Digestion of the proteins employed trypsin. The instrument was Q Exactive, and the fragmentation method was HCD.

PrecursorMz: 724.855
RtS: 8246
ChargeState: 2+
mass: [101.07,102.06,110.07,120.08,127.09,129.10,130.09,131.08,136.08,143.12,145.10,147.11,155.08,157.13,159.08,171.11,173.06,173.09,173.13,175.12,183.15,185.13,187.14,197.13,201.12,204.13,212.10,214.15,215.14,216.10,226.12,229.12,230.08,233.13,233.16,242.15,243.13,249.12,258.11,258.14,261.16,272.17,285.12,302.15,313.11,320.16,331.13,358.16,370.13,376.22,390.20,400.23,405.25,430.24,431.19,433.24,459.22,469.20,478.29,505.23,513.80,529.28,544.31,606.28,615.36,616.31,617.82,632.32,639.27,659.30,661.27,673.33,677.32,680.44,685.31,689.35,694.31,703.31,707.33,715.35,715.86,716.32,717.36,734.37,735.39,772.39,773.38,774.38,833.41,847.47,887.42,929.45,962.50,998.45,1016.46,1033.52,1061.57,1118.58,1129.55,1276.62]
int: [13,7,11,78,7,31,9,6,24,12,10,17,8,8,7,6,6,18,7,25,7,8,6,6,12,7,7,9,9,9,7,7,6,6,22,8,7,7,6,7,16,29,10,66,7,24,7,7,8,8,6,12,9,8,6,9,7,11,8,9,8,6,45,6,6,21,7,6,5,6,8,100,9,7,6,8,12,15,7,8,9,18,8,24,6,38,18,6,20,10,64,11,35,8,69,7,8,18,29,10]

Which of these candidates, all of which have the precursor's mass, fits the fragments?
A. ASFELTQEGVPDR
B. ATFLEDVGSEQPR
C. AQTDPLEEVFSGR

Candidate B. Matches among the b and y ions: 3 for A, 16 for B and 3 for C.

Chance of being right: 99%
Peak annotations:
101.07 imm Q
102.06 imm E
120.08 imm F
145.10 a2
155.08 b2-H2O
173.09 b2
175.12 y1
215.14 int LE-CO
226.12 int QP
233.16 int FL-CO
243.13 int LE
249.12 int TF
258.11 int EQ
261.16 int FL
272.17 y2
302.15 b3-H2O
320.16 b3
358.16 int LED
390.20 int FLE
400.23 y3
405.25 a4
433.24 b4
505.23 int FLED
529.28 y4
616.31 y5
659.30 b6-H2O
673.33 y6
677.32 b6
772.39 y7
833.41 b8
887.42 y8
998.45 y9-H2O
1016.46 y9
1129.55 y10
1276.62 y11